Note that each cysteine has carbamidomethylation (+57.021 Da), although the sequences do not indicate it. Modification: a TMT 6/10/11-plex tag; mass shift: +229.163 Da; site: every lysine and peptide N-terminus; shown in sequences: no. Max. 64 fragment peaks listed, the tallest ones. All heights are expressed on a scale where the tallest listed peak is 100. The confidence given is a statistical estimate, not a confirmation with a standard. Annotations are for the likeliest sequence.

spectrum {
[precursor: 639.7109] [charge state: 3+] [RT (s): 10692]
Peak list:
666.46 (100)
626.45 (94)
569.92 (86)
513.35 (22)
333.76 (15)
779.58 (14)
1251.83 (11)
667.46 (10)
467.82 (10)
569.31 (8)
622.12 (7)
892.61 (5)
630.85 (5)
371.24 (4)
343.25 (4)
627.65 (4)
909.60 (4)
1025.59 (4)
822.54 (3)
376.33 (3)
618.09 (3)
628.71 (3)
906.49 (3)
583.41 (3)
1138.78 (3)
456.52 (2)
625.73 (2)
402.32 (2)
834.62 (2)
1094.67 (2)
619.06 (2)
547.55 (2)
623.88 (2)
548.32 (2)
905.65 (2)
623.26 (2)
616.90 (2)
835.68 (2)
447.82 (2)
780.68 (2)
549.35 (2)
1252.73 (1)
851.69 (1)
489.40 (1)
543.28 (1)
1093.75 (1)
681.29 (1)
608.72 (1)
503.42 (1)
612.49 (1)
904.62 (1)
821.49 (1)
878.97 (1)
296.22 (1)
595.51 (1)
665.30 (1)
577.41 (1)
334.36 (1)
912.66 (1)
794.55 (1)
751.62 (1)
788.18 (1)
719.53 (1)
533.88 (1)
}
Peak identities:
ion	m/z
y3 +PVR	371.24
y5 +PT	569.31
y6 +P	666.46
y6 2+	333.76
y7 +L	779.58
y8 +L	892.61
y10 2+ +CL	583.41
b1 +L	343.25
b7	1025.59
b7 2+	513.35
b8 +L	1138.78
b8 2+	569.92
b9 +L	1251.83
b9 2+	626.45
b13 2+	822.54
y6 13C	667.46
y7 13C	780.68
Top hit: LPPQSCLLLPPTPVR
Probability correct: 99%
Competing matches: -
Mods: only the fixed ones
Chemical formula: C85[13C]4H150N21[15N]O22S
Monoisotopic mass: 1916.1120 Da
Precursor mass error: -0.6 ppm
Explained intensity: 80%
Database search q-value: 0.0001
Protein: Small subunit processome component 20 homolog (UTP20, O75691)
Location: 2053-2067
Precursor neutral mass: 1916.111 Da

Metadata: The analysed material came from Homo sapiens. The sample: run type: fraction series; strain: Jurkat; material: cells; health: T-cell acute lymphoblastic leukemia cell line; time: 4 hours; tmt channels: vehicle (DMSO) x3, ALV1 1 µM, ALV2 1 µM; fraction: 14. The proteins underwent trypsin digestion. The spectra come from Orbitrap Fusion Lumos, and fragmentation was by CID. Low-resolution MS/MS; allow 0.5 m/z on fragment masses.